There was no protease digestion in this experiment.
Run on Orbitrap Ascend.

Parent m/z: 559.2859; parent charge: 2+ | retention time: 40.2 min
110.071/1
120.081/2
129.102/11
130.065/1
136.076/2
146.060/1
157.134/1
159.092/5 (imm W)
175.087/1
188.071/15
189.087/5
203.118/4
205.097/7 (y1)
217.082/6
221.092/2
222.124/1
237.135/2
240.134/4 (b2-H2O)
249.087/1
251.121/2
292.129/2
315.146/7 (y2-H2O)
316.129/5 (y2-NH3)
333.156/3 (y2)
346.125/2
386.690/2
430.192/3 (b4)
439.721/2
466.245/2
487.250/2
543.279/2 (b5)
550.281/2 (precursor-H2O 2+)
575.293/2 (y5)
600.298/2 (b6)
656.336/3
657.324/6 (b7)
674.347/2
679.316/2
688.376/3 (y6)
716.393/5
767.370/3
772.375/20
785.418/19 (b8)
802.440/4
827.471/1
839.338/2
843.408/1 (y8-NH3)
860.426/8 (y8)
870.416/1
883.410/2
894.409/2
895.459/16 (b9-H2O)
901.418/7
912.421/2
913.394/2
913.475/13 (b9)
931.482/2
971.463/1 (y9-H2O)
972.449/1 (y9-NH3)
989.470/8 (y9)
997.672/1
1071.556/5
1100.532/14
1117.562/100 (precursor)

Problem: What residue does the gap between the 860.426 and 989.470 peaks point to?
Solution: That is a gap of 129.044, so it matches glutamate (E) (residue mass 129.043).

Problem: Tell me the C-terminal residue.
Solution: W, tryptophan.

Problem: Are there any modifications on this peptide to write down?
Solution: No, none to report.

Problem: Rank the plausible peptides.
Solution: KEGDLGGKQW - 99%

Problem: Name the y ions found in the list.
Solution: y1, y2, y5, y6, y8 and y9.

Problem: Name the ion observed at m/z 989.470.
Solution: m/z 989.470 corresponds to y9, i.e. the last 9 residues (EGDLGGKQW), charge 1+.

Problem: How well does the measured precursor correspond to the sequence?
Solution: That is an error of +0.8 ppm, since the calculated m/z is 559.2855.

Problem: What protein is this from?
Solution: A disintegrin and metalloproteinase with thrombospondin motifs 12 (ADAMTS12, P58397), residues 1058 to 1067.